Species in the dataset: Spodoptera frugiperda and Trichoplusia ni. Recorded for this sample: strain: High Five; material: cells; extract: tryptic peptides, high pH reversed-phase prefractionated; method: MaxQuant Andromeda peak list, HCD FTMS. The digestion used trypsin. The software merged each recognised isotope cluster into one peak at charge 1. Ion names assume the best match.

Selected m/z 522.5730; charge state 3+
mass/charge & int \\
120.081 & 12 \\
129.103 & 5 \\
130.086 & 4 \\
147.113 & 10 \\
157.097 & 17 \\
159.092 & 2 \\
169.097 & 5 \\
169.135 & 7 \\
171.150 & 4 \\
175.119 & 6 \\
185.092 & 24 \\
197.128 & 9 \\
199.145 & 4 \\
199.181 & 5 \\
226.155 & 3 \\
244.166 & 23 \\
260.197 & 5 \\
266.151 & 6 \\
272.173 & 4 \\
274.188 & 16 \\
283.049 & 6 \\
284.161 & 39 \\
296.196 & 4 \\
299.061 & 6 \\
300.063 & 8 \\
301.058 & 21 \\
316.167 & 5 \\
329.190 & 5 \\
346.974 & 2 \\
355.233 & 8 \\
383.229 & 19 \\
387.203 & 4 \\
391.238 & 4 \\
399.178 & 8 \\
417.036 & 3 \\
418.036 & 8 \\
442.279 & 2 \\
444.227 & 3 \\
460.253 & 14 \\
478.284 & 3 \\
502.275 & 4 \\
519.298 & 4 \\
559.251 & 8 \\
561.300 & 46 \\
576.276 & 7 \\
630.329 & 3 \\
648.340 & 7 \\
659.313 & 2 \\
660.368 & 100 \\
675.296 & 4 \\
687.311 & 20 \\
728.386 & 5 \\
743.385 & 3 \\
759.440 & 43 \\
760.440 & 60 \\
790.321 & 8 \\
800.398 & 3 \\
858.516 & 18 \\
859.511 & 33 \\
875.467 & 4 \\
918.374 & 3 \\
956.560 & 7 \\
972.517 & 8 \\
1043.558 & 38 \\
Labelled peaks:
147.113 y1
260.197 y2
391.238 y3
519.298 y4
648.340 y5
399.178 b3
675.296 b5
790.321 b6
918.374 b7
129.103 y1-H2O
130.086 y1-NH3
502.275 y4-NH3
630.329 y5-H2O
120.081 Imm-F
Potential peptides:
* FNHFEDQEQMIK | highly likely, 90%
Chemical formula: C69H100N18O22S | Theoretical neutral mass: 1564.6980 Da | Intensity explained: 10% | Cleavages seen: 8 of 11 | Source protein: Alpha-2-macroglobulin receptor-associated protein (LOC113496681, A0A7E5VTW7) | Residues: 322-333